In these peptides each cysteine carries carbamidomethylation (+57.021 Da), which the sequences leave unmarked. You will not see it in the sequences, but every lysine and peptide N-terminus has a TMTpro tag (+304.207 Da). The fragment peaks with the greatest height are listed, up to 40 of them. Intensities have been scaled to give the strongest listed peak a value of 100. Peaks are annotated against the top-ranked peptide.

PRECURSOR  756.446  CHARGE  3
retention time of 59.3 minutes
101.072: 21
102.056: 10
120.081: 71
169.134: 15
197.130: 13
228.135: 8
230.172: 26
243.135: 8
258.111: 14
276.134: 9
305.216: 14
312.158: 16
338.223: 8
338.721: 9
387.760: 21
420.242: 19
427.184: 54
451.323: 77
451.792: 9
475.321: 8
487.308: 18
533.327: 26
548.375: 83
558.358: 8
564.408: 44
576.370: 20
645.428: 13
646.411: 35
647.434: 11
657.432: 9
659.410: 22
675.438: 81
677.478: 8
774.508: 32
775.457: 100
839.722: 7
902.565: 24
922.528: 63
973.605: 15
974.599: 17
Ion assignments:
451.323: y1+ +K
564.408: y2+ +L
420.242: b1+ +D
533.327: b2+ +L
646.411: b3+ +I
775.457: b4+ +E
922.528: b5+ +F
169.134: int. PV-CO
197.130: int. PV
243.135: int. IE
312.158: int. PVD
427.184: int. PVDD
102.056: immonium E
120.081: immonium F
305.216: tag ion
Candidate sequences:
1) DLIEFPVDDLELLK [95%]
PTMs: only the fixed ones
Chemical formula: C93[13C]14H173N17[15N]4O31
Matched intensity: 53%
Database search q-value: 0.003
Protein's organism: Mus musculus
Observed mass: 2266.316 Da
Likely also present: GLTVVQAFQELVEPK/3 at m/z 756.11, with b2+ 475.321, y2+ 548.375, b3+ 576.370, b4+ 675.438, b5+ 774.508, b6+ 902.565, b7+ 973.605

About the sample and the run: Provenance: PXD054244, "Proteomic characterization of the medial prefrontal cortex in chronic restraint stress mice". Species sampled: Mus musculus. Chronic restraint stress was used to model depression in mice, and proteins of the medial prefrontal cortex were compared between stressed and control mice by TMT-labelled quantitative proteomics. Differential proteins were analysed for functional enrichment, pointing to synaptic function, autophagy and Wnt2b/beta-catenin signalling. Digestion was done with trypsin. Measured on Orbitrap Fusion Lumos.